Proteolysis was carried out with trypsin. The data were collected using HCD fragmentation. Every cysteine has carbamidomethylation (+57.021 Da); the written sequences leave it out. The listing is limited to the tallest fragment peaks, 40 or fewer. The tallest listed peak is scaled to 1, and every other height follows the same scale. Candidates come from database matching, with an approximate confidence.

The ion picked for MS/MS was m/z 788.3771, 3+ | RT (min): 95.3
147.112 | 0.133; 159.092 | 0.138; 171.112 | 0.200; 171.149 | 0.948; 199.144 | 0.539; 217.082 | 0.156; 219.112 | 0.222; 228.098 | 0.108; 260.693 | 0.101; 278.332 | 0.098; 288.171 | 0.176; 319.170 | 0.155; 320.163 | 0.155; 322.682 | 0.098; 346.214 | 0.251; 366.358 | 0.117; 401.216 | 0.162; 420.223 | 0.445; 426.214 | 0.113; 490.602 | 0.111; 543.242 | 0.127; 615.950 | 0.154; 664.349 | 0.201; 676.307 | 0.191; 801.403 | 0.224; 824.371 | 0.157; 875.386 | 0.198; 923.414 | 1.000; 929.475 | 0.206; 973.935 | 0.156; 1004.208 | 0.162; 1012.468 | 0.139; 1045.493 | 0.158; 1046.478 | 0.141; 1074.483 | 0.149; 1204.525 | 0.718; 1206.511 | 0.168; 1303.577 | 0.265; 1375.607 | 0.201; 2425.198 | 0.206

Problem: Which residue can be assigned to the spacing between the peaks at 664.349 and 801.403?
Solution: The spacing comes out at 137.054. That corresponds to histidine (H), residue mass 137.059.

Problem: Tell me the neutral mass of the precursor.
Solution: The neutral mass is 2362.109 Da, from (m/z − 1.00728) × 3.

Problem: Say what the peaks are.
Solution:
y3	319.170
y4	420.223
y6	664.349
y7	801.403
y8	929.475
y10	1204.525
y11	1303.577
y15++	824.371
y17++	923.414
y18++	973.935
b2	199.144
b3	346.214
y20-NH3++	1074.483
a2	171.149
internal AV	171.112
internal SE	217.082
internal FA	219.112
internal FAT	320.163
internal PTGSEA	543.242

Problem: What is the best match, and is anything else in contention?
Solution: {"VVFATPTGSEAVCDQHMLTGSR": "high, 99%"}

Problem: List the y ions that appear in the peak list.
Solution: y3, y4, y6, y7, y8, y10, y11, y15, y17 and y18.